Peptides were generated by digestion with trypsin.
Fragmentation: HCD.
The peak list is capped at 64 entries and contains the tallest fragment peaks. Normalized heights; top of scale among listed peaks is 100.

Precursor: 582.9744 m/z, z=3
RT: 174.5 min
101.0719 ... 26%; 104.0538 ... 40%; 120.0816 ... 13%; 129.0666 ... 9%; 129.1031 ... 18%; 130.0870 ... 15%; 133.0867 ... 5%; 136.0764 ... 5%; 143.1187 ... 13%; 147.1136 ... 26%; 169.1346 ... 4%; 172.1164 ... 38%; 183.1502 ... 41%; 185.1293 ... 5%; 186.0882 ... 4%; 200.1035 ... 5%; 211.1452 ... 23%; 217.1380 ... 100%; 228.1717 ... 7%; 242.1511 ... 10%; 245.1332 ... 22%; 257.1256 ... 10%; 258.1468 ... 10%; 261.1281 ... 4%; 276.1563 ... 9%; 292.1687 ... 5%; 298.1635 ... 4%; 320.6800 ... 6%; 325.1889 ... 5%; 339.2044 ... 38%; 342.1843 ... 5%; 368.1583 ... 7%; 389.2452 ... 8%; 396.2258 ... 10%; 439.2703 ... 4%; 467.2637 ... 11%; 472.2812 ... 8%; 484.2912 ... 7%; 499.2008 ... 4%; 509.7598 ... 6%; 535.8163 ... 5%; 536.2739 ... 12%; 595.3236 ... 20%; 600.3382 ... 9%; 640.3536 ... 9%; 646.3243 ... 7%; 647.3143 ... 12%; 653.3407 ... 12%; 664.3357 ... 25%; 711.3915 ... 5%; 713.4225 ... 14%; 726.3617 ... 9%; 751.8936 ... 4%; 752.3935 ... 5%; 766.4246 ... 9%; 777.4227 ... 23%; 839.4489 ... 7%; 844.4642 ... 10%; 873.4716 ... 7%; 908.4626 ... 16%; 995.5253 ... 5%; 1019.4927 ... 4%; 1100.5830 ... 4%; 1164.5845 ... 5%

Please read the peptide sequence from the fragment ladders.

Neutral precursor mass: 1745.901 Da, from m/z 582.9744 at charge 3+.

The y series is read from the C-terminus and starts from water plus a proton (19.018):
y1 147.1136: +128.0958 = K
y2 276.1563: +129.0427 = E
y3 389.2452: +113.0889 = L/I
y4 536.2739: +147.0287 = M(+15.99)
y5 664.3357: +128.0618 = Q
y6 777.4227: +113.0870 = L/I
y7 908.4626: +131.0399 = M
y ion 1164.5845: +256.1219 = possibly Q + Q
Going from the last y ion to the whole peptide (MH+): 582.32 = a gap of unknown composition

From a start of one proton (1.007), the b ions read from the N-terminal end:
b2 245.1332: +244.1259 = a gap that could be F + P, or L/I + M
b3 342.1843: +97.0511 = P
b ion 640.3536: +298.1693 = a gap of unknown composition
b ion 711.3915: +71.0379 = A
b ion 839.4489: +128.0574 = Q

Between the cleavages of b 342.1843 and y 1164.5845, by the precursor mass: 241.15 = a gap that could be L/I + Q
Between the cleavages of b 640.3536 and y 1164.5845, by the precursor mass: 57.02 = G

Combined: {244.1259}P{241.15}GAQMLQM[+15.9949]LEK. These steps give only the mass of each gap. Each L may be isoleucine.

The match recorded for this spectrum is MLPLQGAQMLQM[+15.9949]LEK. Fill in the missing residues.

- ML: calculated 244.125, observed 244.1259
- LQ: calculated 241.143, observed 241.15
Total: 1745.888 Da calculated, 1745.901 Da from the precursor.

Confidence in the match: 0.99
Assignments:
147.1136 → y1
276.1563 → y2
389.2452 → y3
536.2739 → y4
664.3357 → y5
777.4227 → y6
908.4626 → y7
1164.5845 → y10
751.8936 → y13^2
245.1332 → b2
342.1843 → b3
640.3536 → b6
711.3915 → b7
839.4489 → b8
129.1031 → y1-H2O
130.0870 → y1-NH3
258.1468 → y2-H2O
472.2812 → y4-CH4SO
600.3382 → y5-CH4SO
646.3243 → y5-H2O
647.3143 → y5-NH3
713.4225 → y6-CH4SO
844.4642 → y7-CH4SO
1019.4927 → y8-NH3
509.7598 → y8-H2O^2
1100.5830 → y10-CH4SO
217.1380 → a2
129.0666 → internal GA
183.1502 → internal LP-CO
186.0882 → internal QG
200.1035 → internal AQ
211.1452 → internal LP
242.1511 → internal LQ
257.1256 → internal QGA
261.1281 → internal M[+15.9949]L
339.2044 → internal PLQ
396.2258 → internal PLQG
467.2637 → internal PLQGA
595.3236 → internal PLQGAQ
101.0719 → immonium Q
104.0538 → immonium M
752.3935 → y13^2+i